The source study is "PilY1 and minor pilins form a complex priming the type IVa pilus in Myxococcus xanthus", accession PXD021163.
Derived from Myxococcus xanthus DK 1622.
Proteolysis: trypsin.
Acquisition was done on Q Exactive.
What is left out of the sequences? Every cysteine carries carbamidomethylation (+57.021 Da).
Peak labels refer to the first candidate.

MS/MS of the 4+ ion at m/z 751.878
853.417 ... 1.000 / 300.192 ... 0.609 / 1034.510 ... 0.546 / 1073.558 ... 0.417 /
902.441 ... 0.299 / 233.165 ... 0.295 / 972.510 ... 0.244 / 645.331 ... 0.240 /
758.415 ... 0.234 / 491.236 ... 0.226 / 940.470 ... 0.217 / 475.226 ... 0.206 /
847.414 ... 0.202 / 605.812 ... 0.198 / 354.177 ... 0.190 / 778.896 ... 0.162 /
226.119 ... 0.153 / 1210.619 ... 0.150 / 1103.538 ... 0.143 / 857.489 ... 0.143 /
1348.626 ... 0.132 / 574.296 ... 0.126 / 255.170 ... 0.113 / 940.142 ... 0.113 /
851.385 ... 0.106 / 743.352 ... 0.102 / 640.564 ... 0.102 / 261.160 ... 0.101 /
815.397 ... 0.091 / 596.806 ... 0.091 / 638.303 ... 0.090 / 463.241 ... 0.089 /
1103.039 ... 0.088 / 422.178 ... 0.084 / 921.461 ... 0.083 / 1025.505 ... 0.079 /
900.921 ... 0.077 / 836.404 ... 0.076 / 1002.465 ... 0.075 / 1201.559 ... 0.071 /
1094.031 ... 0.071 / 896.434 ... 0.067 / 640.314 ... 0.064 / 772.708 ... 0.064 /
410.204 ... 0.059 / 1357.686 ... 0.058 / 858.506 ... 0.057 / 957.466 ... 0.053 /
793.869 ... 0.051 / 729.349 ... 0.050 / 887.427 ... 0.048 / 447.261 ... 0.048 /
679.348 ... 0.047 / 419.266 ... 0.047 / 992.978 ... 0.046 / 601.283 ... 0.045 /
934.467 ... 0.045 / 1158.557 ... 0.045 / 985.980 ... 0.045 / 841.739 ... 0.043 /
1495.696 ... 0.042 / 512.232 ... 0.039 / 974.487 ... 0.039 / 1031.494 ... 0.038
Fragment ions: 853.417 [y_24^3]; 300.192 [b_3]; 1034.510 [y_20^2]; 1073.558 [y_10]; 902.441 [y_25^3]; 233.165 [internal-LF-CO]; 972.510 [y_9]; 645.331 [y_6]; 758.415 [y_7]; 491.236 [internal-PQQH]; 940.470 [y_26^3 isotope]; 475.226 [y_4]; 605.812 [y_11^2]; 354.177 [internal-PQQ]; 778.896 [y_15^2]; 226.119 [internal-PQ]; 1210.619 [y_11]; 1103.538 [y_21^2 isotope]; 857.489 [y_8]; 574.296 [y_5]; 940.142 [y_26^3]; 261.160 [internal-LF]; 815.397 [b_16-H2O^2]; 596.806 [y_11-H2O^2]; 1103.039 [y_21^2]; 921.461 [y_18^2]; 1025.505 [y_20-H2O^2]; 836.404 [y_16^2]; 1094.031 [y_21-H2O^2]; 1357.686 [y_12]; 957.466 [b_18-H2O^2]; 447.261 [b_4]; 679.348 [y_12^2]; 419.266 [a_4]; 1158.557 [y_22-NH3^2]; 985.980 [y_19^2]; 512.232 [internal-PEGID]
Peptide: SVLFPQQHPEGIDAGAFHTDVLAVGNER (0.99)
Modifications: none | Monoisotopic mass: 3003.4839 Da | Intensity explained: 78% | Backbone bonds with an ion: 18 of 27 | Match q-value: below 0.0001 | Protein's organism: Myxococcus xanthus | Measured neutral mass: 3003.483 Da | Residues the ladder does not order: S1-V2, P5-Q7, G11-I12, A14-A16, G25-R28